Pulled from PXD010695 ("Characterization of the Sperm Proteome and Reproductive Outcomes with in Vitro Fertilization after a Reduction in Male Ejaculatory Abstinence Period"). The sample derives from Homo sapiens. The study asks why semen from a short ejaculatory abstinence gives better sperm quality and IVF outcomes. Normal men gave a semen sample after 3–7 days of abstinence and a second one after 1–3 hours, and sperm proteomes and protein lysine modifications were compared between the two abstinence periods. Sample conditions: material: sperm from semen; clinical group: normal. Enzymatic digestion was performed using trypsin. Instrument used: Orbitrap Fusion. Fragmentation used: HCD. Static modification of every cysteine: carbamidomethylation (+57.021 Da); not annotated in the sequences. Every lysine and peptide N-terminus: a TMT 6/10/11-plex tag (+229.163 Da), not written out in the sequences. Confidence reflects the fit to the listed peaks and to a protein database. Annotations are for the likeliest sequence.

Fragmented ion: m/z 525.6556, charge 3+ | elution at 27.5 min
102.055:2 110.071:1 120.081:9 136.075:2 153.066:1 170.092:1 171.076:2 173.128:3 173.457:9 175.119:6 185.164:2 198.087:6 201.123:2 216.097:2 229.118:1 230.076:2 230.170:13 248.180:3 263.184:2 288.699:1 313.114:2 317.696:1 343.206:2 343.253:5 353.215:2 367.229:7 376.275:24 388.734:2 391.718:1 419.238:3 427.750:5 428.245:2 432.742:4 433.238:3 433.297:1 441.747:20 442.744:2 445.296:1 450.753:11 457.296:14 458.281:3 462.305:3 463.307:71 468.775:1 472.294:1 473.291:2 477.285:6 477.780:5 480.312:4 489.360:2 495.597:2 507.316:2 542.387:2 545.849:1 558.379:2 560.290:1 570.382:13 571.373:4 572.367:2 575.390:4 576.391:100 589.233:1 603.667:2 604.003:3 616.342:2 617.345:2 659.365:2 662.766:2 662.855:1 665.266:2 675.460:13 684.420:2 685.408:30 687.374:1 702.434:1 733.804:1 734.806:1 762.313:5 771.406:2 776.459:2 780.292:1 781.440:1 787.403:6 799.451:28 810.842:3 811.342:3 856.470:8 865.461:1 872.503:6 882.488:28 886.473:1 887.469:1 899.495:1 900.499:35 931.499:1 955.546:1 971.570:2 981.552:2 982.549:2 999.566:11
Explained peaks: y1 376.275, y2 463.307, y3 576.391, y3++ 288.699, y4 675.460, b1 343.253, b2 457.296, b3 570.382, b4 685.408, b5 799.451, b6 900.499, b7 999.566, y2-H2O 445.296, y3-H2O 558.379, b5-H2O 781.440, b6-H2O 882.488, b7-H2O 981.552, b7-NH3 982.549, a3 542.387, a6 872.503, a7 971.570, internal-TV-CO 173.128, internal-NT-H2O 198.087, internal-TV 201.123, internal-NT 216.097, internal-LN(deam) 229.118, internal-N(deam)N 230.076, whole tag 230.170
Sequence: LNLN(deam)NTVLSK
Chance of being right: 95%
Formula: C64[13C]8H125N15[15N]2O21; Theoretical neutral mass: 1573.9445 Da; Intensity explained: 66%; Bond coverage: 9 of 9; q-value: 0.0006; Order taken from the database: none